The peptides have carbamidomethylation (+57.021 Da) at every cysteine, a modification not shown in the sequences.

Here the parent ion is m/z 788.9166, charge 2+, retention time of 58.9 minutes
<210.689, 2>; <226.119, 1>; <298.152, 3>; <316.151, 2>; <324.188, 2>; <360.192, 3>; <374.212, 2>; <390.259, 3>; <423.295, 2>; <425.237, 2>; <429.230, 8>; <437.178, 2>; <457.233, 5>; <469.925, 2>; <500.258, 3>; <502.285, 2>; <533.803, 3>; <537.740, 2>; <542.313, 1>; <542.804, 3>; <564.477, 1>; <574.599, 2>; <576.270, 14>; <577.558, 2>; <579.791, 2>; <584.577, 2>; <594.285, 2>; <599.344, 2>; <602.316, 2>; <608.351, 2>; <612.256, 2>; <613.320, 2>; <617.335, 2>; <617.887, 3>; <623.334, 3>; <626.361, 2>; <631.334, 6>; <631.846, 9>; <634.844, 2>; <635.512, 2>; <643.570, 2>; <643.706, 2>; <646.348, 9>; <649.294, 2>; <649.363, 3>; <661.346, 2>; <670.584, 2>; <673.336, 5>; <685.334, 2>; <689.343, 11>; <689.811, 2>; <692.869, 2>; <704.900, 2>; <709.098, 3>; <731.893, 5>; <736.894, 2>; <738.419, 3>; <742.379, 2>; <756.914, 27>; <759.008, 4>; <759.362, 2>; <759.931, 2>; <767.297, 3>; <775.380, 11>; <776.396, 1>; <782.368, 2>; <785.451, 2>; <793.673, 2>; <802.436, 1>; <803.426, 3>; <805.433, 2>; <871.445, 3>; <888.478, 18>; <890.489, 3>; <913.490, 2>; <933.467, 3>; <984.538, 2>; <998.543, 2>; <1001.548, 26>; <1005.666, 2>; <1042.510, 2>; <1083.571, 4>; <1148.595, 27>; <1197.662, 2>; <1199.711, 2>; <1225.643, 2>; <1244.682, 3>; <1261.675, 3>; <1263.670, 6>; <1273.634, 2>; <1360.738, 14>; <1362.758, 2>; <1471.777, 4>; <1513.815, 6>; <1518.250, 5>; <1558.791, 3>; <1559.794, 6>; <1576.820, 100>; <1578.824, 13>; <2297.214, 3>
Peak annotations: {"646.348": "y5", "775.380": "y6", "888.478": "y7", "1001.548": "y8", "1148.595": "y9", "1261.675": "y10", "631.334": "y10(2+)", "1360.738": "y11", "316.151": "b3", "429.230": "b4", "576.270": "b5", "689.343": "b6", "802.436": "b7", "871.445": "y7-17", "984.538": "y8-17", "599.344": "y10-64(2+)", "1042.510": "b9-18", "756.914": "precursor-64(2+)", "1576.820": "precursor", "360.192": "int VLM(+15.99)"}
Potential peptides: {"DTVLM(+15.99)LIEEQNKK": 0.99}
Modifications: oxidation on M5; Chemical formula: C67H117N17O24S; Precursor error: +0.5 ppm; Explained intensity: 57%; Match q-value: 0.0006

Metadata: Enzyme: trypsin. Spectrometer: timsTOF Pro.